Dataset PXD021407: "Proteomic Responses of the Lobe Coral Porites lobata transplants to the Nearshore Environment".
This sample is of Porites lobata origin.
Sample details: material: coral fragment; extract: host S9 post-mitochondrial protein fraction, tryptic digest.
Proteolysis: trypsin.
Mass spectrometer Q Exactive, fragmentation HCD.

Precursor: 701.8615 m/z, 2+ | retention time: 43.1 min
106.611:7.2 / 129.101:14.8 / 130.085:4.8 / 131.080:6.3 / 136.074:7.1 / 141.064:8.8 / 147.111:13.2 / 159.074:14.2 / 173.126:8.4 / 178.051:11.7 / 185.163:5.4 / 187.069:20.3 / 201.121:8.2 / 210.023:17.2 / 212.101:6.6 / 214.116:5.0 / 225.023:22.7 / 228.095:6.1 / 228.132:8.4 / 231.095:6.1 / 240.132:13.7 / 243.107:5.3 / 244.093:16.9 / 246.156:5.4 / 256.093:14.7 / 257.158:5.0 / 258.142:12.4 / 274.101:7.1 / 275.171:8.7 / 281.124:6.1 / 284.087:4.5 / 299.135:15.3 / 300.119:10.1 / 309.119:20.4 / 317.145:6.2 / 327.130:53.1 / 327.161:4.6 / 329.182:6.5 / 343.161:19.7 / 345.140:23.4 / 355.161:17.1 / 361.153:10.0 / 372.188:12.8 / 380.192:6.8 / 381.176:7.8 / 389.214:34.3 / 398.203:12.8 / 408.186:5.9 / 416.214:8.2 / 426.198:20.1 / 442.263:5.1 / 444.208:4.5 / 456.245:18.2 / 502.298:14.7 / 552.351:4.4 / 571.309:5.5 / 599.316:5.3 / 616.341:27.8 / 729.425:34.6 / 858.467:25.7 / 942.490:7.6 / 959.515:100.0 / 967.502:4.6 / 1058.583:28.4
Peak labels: 147.111 -> y1; 275.171 -> y2; 389.214 -> y3; 502.298 -> y4; 616.341 -> y5; 729.425 -> y6; 858.467 -> y7; 959.515 -> y8; 1058.583 -> y9; 187.069 -> b2; 244.093 -> b3; 345.140 -> b4; 444.208 -> b5; 129.101 -> y1-H2O; 130.085 -> y1-NH3; 257.158 -> y2-H2O; 258.142 -> y2-NH3; 372.188 -> y3-NH3; 599.316 -> y5-NH3; 942.490 -> y8-NH3; 571.309 -> y10-H2O^2; 327.130 -> b4-H2O; 426.198 -> b5-H2O; 159.074 -> a2; 317.145 -> a4; 416.214 -> a5; 173.126 -> internal TV-CO; 201.121 -> internal TV; 228.132 -> internal LN; 231.095 -> internal TE; 243.107 -> internal NQ; 256.093 -> internal DGT-H2O; 274.101 -> internal DGT
Assignment: ADGTVTELNLNQK - 0.99
Modified residues: none
Molecular formula: C58H99N17O23
Mass error: -1.1 ppm
Share of listed intensity explained: 66%
Protein: Prolyl endopeptidase (PLOB_00024533, A0ABN8RP62)
Species: Porites lobata
Residues the ladder does not order: A1-D2